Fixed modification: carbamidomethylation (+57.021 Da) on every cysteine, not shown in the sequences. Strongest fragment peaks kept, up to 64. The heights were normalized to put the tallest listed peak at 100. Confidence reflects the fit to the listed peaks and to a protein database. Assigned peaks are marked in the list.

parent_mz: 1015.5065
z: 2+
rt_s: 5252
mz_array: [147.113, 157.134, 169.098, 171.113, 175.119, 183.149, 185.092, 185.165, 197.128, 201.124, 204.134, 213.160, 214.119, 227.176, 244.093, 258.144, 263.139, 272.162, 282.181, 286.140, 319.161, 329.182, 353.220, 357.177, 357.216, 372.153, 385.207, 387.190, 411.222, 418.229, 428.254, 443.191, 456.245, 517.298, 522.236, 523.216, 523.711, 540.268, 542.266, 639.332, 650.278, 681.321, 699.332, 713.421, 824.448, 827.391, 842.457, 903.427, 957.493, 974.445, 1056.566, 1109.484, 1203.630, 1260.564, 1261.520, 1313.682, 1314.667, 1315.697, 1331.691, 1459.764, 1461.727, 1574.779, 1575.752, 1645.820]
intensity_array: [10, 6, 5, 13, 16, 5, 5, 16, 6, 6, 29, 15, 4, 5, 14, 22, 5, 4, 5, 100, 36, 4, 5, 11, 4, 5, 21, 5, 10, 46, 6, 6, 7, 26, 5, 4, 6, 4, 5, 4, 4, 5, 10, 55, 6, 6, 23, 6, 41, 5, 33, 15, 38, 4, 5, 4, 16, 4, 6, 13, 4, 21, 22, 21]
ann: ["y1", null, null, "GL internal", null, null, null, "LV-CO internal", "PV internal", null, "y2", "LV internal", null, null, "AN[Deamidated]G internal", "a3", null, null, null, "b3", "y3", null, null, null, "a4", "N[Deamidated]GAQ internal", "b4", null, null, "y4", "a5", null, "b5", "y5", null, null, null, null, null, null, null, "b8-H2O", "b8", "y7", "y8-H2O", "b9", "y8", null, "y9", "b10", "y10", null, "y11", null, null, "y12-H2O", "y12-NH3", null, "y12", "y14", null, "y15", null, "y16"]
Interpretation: DGLVAN[Deamidated]GAQFVDEPVVVDGK
How sure: 0.99
Close rivals: none
Formula: C89H140N22O32
Calculated mass: 2029.0004 Da
Backbone bonds with an ion: 15 of 19
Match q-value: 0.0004
Precursor neutral mass: 2028.998 Da

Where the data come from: The sample derives from Giardia lamblia ATCC 50803. Digest: trypsin. Instrument: Q Exactive Plus (fragmentation by HCD).